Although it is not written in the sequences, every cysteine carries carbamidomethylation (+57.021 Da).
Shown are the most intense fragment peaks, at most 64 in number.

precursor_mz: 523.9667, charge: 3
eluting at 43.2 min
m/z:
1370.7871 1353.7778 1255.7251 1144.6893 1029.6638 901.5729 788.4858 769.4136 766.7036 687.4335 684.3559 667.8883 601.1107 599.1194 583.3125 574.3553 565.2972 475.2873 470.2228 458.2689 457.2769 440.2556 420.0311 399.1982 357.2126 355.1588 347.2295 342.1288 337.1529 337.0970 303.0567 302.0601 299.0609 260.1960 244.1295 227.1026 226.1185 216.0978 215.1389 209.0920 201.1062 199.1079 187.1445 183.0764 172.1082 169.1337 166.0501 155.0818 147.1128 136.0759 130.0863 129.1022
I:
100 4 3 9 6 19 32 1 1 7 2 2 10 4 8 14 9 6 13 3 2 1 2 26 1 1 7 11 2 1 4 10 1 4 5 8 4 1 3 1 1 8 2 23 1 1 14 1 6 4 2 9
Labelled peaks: [(129.1022, "y1-H2O"), (130.0863, "y1-NH3"), (147.1128, "y1"), (172.1082, "a2"), (183.0764, "b2-NH3"), (187.1445, "internal-IT-CO"), (199.1079, "internal-PE-CO"), (209.0920, "internal-PE-H2O"), (215.1389, "internal-IT"), (216.0978, "internal-QS"), (226.1185, "internal-QP"), (227.1026, "internal-PE"), (244.1295, "internal-DK"), (260.1960, "y2"), (337.1529, "internal-QPE-H2O"), (342.1288, "internal-PED"), (347.2295, "y3"), (355.1588, "internal-QPE"), (357.2126, "internal-DKI"), (457.2769, "y4-H2O"), (470.2228, "internal-PEDK"), (475.2873, "y4"), (574.3553, "y5"), (684.3559, "internal-PEDKIT"), (687.4335, "y6"), (788.4858, "y7"), (901.5729, "y8"), (1029.6638, "y9"), (1144.6893, "y10"), (1255.7251, "y11-H2O"), (1370.7871, "y12")]
First choice: AQPEDKITIVQSLK
Conf.: firm, 99%
Elemental formula: C69H120N18O23
Matched intensity: 74%
Bonds covered: 11 of 13
Source protein: P-type sodium-transporting ATPase4 (ATP4, A0A143ZZK9)
Residues: 841-854
Measured neutral mass: 1568.878 Da

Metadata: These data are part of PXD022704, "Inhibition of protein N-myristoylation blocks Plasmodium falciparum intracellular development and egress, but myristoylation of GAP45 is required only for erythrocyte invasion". Source organism: Plasmodium falciparum 3D7. Saponin-lysed parasites; YnMyr-labelled proteins clicked to AzTB biotin, neutravidin-enriched, reduced, alkylated, on-bead trypsin digested, StageTip desalted; nanoLC C18 50 cm, Q Exactive DDA HCD, label-free quantification. Recorded for this sample: strain: 3D7; material: schizont-stage parasites (saponin-lysed infected erythrocytes); treatment: vehicle (DMSO); time: 11 hours labelling, 34 to 45 hours post-invasion; medium: RPMI 1640 with Albumax II; extract: YnMyr-labelled proteins, neutravidin enriched. Digestion enzyme: trypsin. The instrument used was Q Exactive.